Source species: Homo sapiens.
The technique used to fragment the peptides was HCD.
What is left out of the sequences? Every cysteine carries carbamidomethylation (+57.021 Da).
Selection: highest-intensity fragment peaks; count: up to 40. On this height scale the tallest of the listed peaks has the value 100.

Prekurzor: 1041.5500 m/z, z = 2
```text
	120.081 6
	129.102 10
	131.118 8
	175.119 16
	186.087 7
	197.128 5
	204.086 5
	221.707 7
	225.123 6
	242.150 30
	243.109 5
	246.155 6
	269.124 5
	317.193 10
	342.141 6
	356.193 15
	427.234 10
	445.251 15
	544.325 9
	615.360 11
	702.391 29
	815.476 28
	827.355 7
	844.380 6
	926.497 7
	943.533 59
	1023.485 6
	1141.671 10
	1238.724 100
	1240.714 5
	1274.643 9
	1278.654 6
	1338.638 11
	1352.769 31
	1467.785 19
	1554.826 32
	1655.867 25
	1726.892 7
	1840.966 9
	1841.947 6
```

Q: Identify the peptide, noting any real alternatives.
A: LQNATSDNPVVQLSAVQAAR
Confidence: high

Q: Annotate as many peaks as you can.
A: y12 (1238.724) | y9 (943.533) | y15 (1554.826) | y13 (1352.769) | b2 (242.150) | y7 (702.391) | y8 (815.476) | y16 (1655.867) | y14 (1467.785) | y1 (175.119) | y4 (445.251) | b3 (356.193) | y6 (615.360) | b4 (427.234) | y3 (317.193) | y11 (1141.671) | y5 (544.325) | y18 (1840.966) | b8-NH3 (827.355) | y9-NH3 (926.497) | internal-NA (186.087) | b8 (844.380) | b2-NH3 (225.123) | y2 (246.155) | b10-NH3 (1023.485) | internal-QN (243.109) | internal-PV (197.128)

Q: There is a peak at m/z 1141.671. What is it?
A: Peak m/z 1141.671 -> y11: the last 11 residues (VVQLSAVQAAR), charge 1+.